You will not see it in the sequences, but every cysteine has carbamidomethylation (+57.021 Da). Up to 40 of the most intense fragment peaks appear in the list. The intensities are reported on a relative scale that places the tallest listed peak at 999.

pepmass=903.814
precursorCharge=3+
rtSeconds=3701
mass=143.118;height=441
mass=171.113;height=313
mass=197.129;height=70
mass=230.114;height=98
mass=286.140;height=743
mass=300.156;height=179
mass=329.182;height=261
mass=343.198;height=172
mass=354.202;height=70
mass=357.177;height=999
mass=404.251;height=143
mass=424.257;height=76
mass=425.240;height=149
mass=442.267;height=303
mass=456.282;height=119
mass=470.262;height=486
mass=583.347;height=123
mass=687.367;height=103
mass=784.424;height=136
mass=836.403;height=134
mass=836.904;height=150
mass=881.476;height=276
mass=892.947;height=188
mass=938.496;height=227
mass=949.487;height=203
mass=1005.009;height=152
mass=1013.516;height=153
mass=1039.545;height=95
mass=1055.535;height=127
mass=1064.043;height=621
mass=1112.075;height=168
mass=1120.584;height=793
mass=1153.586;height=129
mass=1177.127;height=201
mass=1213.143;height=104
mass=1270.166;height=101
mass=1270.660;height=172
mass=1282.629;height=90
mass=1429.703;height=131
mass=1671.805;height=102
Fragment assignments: {"y3 +KEK": 404.251, "y6 +PAD": 687.367, "y7 +P": 784.424, "y8 +P": 881.476, "y9 +G": 938.496, "y10 +T": 1039.545, "y11 +N": 1153.586, "y12 +E": 1282.629, "y13 +F": 1429.703, "y15 +NQ": 1671.805, "y15 2+": 836.403, "y16 2+ +L": 892.947, "y17 2+ +L": 949.487, "y18 2+ +Q": 1013.516, "y19 2+ +T": 1064.043, "y20 2+ +I": 1120.584, "y21 2+ +I": 1177.127, "y23 2+ +DA": 1270.166, "b2 +GL": 171.113, "b3 +D": 286.140, "b4 +A": 357.177, "b5 +I": 470.262, "b6 +I": 583.347, "y18-NH3 2+": 1005.009, "y19-NH3 2+": 1055.535, "y20-NH3 2+": 1112.075, "a2": 143.118, "a4": 329.182, "a5": 442.267, "int(TQ)": 230.114, "int(LDA)": 300.156, "int(ITQ)": 343.198, "int(IITQ)": 456.282, "y15 2+ iso1": 836.904, "y23 2+ iso1": 1270.660}
Match: GLDAIITQLLNQFENTGPPPADKEK (99%)
Molecular formula: C120H193N31O40; Share of listed intensity explained: 95%; Bond coverage: 18 of 24; Neutral mass: 2708.420 Da; Order not shown by the fragments: G1-L2, N11-Q12, P20-D22, K23-K25

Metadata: The specimen is from Homo sapiens. Fragmented using HCD.